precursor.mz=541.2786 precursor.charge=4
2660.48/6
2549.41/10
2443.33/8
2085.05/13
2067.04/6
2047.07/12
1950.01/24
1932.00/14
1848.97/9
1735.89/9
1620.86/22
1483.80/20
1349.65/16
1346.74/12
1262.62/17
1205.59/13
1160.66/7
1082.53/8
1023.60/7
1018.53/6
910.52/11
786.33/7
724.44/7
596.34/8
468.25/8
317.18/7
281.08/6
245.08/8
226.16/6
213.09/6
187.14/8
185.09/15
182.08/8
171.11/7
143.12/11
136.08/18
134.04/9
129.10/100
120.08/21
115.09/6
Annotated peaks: 129.10 = y1-18; 136.08 = imm(Y); 185.09 = a2; 213.09 = b2; 468.25 = y4; 596.34 = y5; 724.44 = y6; 910.52 = y7; 1023.60 = y8; 1160.66 = y9; 1346.74 = y10; 1483.80 = y11; 1620.86 = y12; 1735.89 = y13; 1848.97 = y14; 1932.00 = y15-18; 1950.01 = y15; 2047.07 = y16
Ranking:
#1 DPTLDHHWHLWKKTYGK - 99%
Molecular formula: C102H144N28O25 | Mass error: -0.2 ppm | Backbone bonds with an ion: 13 of 16 | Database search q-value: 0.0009 | From protein: Cathepsin S (CTSS, P25774) | Residues: 21-37 | Residues whose order the peaks leave open: T14-K17

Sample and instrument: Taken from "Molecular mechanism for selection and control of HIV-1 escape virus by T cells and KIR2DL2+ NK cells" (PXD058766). Species in the dataset: Homo sapiens and Human immunodeficiency virus 1. Sample details: strain: CD4.221-C*12:02; material: B lymphoblastoid cells; treatment: HIV-1 NL4-3 PolV472A infection; genotype: virus Pol V472A mutant; time: 3 days post infection; extract: HLA class I peptides (W6/32 immunoprecipitation); fraction: even fraction pool. The peptides were measured without protease digestion. The data come from Q Exactive HF.